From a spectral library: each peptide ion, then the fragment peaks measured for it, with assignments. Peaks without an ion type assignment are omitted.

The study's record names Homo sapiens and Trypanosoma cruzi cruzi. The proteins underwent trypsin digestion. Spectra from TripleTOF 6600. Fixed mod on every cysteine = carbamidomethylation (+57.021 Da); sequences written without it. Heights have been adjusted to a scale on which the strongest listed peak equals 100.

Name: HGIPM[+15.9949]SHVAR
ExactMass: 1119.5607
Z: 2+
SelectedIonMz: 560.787
data:
- m_z: 195.089
  rel: 24
  assignment: "b2"
- m_z: 280.177
  rel: 6
  assignment: "a3"
- m_z: 290.161
  rel: 21
  assignment: "b3-H2O"
- m_z: 308.171
  rel: 53
  assignment: "b3"
- m_z: 528.791
  rel: 35
  assignment: "precursor-CH4SO++"
- m_z: 749.411
  rel: 53
  assignment: "y7-CH4SO"
- m_z: 776.361
  rel: 6
  assignment: "b7"
- m_z: 813.402
  rel: 100
  assignment: "y7"
- m_z: 862.493
  rel: 12
  assignment: "y8-CH4SO"
- m_z: 875.430
  rel: 9
  assignment: "b8"
- m_z: 919.510
  rel: 27
  assignment: "y9-CH4SO"
- m_z: 926.505
  rel: 23
  assignment: "y8"
- m_z: 983.511
  rel: 26
  assignment: "y9"
ID confidence: 99%